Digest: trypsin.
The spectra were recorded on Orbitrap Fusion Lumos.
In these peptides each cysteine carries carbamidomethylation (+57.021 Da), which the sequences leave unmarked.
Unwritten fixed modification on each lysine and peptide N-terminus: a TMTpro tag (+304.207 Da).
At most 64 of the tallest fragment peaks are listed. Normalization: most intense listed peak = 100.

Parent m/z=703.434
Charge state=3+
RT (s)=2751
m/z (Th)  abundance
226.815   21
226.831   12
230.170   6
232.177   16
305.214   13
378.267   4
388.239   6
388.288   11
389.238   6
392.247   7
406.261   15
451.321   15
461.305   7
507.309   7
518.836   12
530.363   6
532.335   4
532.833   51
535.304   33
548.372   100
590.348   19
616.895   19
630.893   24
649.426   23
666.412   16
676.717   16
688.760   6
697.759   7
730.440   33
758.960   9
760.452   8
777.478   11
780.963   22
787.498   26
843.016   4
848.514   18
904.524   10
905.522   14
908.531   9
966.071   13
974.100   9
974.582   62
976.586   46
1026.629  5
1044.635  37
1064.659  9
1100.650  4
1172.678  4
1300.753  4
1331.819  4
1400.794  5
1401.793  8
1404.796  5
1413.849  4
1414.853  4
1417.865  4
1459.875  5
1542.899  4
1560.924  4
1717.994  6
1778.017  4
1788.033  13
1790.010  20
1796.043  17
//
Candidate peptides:
1) TEPKPVAQTPK (99%)
PTMs: only the fixed ones | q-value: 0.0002 | Neutral mass: 2107.280 Da | Residues whose order the peaks leave open: P3-K4, P5-V6
Fragment assignments:
tag ion	305.21
a1	378.27
b1	406.26
y1	451.32
a2	507.31
y2-H2O	530.36
b4^2+	532.83
b2	535.30
y2	548.37
b6^2+	630.89
y3	649.43
b7^2+	666.41
p-NH3^3+	697.76
b8^2+	730.44
y4-NH3	760.45
y4	777.48
b9^2+	780.96
y9^2+	787.50
y10-H2O^2+	843.02
y5	848.51
y7-H2O	1026.63
y7	1044.64
b4	1064.66
b7	1331.82
b8	1459.88
b9-H2O	1542.90
b9	1560.92